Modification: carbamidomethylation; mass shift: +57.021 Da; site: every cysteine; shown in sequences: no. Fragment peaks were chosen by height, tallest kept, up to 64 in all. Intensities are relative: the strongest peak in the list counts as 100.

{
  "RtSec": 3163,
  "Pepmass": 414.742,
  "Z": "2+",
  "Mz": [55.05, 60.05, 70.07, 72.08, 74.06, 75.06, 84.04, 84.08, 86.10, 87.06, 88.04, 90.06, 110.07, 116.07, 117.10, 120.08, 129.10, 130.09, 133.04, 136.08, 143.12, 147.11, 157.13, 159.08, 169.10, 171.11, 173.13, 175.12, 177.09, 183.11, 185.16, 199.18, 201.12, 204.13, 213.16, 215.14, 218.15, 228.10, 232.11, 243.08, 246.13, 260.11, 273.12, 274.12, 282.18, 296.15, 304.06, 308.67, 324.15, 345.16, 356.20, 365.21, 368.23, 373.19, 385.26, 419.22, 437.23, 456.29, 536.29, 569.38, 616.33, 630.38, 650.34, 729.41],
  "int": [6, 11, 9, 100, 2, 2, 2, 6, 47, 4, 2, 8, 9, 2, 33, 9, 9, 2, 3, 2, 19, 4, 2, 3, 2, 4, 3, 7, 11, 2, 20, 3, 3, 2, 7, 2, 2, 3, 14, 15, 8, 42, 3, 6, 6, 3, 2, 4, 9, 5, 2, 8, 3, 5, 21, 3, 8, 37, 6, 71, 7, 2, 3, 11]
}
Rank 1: VCLAPLR (confidence 99%)
Modifications: only the fixed ones
Chemical formula: C36H65N11O9S
Explained intensity: 60%
Bond coverage: 5 of 6
Protein match: Phosphoribosylaminoimidazole carboxylase (ADE2, P0C017)
Protein positions: 228-234
Residues whose order the peaks leave open: P5-L6
Fragment ions: 175.12: y1+, 385.26: y3+, 456.29: y4+, 569.38: y5+, 729.41: y6+, 365.21: y6++, 260.11: b2+, 373.19: b3+, 368.23: y3-NH3+, 232.11: a2+, 169.10: internal-AP, 246.13: internal-CL-CO, 274.12: internal-CL, 282.18: internal-LAP, 345.16: internal-CLA, 70.07: P immonium, 72.08: V immonium, 86.10: L/I immonium, 133.04: C(cam) immonium

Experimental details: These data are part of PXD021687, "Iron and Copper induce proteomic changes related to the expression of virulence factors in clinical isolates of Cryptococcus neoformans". The sample comes from Cryptococcus neoformans VNI. Sample details: strain: clinical isolate 2807 (VNI); material: cytoplasmic protein extract of yeast cells; medium: minimal medium. Protein cleavage by trypsin. Instrument: Q Exactive HF.